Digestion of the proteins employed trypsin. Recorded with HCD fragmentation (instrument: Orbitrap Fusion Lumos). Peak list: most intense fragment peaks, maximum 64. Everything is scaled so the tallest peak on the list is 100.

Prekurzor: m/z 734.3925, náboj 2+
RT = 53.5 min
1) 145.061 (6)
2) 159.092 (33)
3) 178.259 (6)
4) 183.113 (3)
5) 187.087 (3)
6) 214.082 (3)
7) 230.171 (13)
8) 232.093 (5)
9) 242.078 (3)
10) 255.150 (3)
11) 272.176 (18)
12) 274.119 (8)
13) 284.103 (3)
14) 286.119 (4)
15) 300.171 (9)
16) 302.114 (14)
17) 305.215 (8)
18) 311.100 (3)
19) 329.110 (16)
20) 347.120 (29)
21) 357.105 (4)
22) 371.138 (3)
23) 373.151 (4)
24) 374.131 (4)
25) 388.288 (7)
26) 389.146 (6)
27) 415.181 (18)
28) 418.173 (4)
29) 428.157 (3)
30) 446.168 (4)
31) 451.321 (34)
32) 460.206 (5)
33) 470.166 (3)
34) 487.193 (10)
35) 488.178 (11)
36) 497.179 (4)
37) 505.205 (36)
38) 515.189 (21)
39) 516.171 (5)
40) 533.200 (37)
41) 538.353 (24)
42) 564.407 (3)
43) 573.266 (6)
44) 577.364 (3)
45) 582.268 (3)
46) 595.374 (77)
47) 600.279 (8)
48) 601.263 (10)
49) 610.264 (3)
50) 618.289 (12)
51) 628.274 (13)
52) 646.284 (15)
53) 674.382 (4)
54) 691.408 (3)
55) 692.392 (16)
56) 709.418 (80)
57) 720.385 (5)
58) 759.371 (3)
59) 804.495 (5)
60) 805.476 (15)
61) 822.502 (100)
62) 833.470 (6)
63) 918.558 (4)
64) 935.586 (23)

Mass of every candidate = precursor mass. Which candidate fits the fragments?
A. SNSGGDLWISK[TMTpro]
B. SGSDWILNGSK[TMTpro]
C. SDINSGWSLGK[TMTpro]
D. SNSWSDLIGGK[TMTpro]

B

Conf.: firm
Fragment annotation: y5 (822.502), y4 (709.418), y3 (595.374), b5 (533.200), a5 (505.205), y1 (451.321), Imm-W (159.092), b4 (347.120), y2 (538.353), y6 (935.586), b5-H2O (515.189), int(WI-CO) (272.176), y4-NH3 (692.392), b4-H2O (329.110), y5-NH3 (805.476), b6 (646.284), int(DW) (302.114), b6-H2O (628.274), a6 (618.289), int(WI) (300.171), intact tag (305.215), int(DW-CO) (274.119), int(SDW) (389.146), b2 (145.061), b3 (232.093), y5-H2O (804.495), int(GSDW) (446.168), y6-NH3 (918.558), b7 (759.371), int(SDW-H2O) (371.138), b3-H2O (214.082), y4-H2O (691.408), y3-H2O (577.364)